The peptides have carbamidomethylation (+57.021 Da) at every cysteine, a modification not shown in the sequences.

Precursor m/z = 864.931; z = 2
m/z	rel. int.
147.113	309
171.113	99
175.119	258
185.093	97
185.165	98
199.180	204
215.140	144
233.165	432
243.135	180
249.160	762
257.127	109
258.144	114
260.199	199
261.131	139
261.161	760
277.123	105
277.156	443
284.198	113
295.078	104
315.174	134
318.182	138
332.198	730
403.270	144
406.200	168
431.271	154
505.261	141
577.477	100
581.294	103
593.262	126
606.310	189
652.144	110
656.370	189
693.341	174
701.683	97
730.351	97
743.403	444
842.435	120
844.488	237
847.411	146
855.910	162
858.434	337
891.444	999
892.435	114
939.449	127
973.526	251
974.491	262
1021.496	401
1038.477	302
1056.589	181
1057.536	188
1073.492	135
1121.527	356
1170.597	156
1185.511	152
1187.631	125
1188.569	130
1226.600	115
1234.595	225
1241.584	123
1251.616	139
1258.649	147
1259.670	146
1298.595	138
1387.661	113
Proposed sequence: LFAVLM[+15.9949]M[+15.9949]PSTTTEQK
Confidence: very strong, 99%
Theoretical neutral mass: 1727.8474 Da | Share of listed intensity explained: 37% | Cleavages seen: 9 of 14 | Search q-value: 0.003 | Residues the ladder does not order: L1-F2, P8-T10, T12-Q14
Peak identities: 147.113 -> y1; 505.261 -> y4; 606.310 -> y5; 891.444 -> y8; 1038.477 -> y9; 1185.511 -> y10; 593.262 -> y10++; 1298.595 -> y11; 261.161 -> b2; 332.198 -> b3; 431.271 -> b4; 258.144 -> y2-NH3; 1234.595 -> y11-CH4SO; 233.165 -> a2; 403.270 -> a4; 284.198 -> int AVL; 318.182 -> int FAV

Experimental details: The enzyme used for digestion was trypsin. Note that the instrument was Orbitrap Fusion Lumos.